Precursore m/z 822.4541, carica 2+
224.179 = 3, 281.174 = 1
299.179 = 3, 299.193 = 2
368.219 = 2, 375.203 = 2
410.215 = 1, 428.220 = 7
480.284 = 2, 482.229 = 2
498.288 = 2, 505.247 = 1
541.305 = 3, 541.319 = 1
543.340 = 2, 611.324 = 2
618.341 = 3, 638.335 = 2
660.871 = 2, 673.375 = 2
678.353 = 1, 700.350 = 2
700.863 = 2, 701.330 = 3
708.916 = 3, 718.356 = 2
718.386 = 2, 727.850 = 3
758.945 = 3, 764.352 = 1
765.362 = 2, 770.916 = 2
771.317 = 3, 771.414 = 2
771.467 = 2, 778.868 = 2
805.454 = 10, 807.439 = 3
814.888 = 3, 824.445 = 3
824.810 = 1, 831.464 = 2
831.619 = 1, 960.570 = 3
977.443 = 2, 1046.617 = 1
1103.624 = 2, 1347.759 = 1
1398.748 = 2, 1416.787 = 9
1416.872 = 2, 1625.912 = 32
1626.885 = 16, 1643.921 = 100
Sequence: QVAEIGSKLTIEEAR
Chance of being right: 0.90
Mods: none
Molecular formula: C70H122N20O25
Error: +2.8 ppm
Matched intensity: 51%
Backbone bonds with an ion: 10 of 14
Peak annotations: y3 = 375.203 | y6 = 718.386 | y7 = 831.464 | y8²⁺ = 480.284 | y9 = 1046.617 | y10 = 1103.624 | y12²⁺ = 673.375 | y13 = 1416.787 | b3 = 299.179 | b4 = 428.220 | b5 = 541.305 | b13 = 1398.748 | b4-H2O = 410.215 | precursor = 1643.921

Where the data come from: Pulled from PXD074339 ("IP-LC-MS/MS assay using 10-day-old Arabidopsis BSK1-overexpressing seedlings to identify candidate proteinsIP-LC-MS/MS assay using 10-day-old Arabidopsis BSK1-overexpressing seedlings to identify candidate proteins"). The sample was prepared from Arabidopsis thaliana. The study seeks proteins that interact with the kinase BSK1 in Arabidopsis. Digestion of the proteins employed trypsin. The spectra come from timsTOF Pro, and fragmentation was by CID.